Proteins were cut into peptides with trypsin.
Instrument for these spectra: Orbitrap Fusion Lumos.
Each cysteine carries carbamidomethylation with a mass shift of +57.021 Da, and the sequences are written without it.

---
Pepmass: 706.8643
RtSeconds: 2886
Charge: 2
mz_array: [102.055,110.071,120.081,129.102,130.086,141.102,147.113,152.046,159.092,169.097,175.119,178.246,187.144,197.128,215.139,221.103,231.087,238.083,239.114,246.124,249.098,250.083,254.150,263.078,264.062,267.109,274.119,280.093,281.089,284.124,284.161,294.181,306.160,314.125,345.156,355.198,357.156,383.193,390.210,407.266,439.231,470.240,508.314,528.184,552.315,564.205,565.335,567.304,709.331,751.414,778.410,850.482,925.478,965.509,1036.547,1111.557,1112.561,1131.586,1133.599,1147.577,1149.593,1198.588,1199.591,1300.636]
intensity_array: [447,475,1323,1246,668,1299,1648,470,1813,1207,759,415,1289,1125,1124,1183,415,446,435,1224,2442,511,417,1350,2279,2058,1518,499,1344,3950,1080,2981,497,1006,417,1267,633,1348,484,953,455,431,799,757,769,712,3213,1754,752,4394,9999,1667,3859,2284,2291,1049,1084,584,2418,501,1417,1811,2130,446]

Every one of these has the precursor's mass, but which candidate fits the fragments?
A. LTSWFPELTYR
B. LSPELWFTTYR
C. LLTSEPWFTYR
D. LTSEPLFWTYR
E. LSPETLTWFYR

Candidate A: LTSWFPELTYR. Matches among the b and y ions: 8 for A, 2 for B, 2 for C, 5 for D and 1 for E.

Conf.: confident
Explained peaks: [(175.119, "y1+"), (439.231, "y3+"), (552.315, "y4+"), (778.410, "y6+"), (925.478, "y7+"), (1111.557, "y8+"), (1198.588, "y9+"), (215.139, "b2+"), (197.128, "b2-H2O+"), (284.161, "b3-H2O+"), (470.240, "b4-H2O+"), (187.144, "a2+"), (102.055, "imm(E)"), (120.081, "imm(F)"), (159.092, "imm(W)"), (1112.561, "y8+ M+1"), (1199.591, "y9+ M+1")]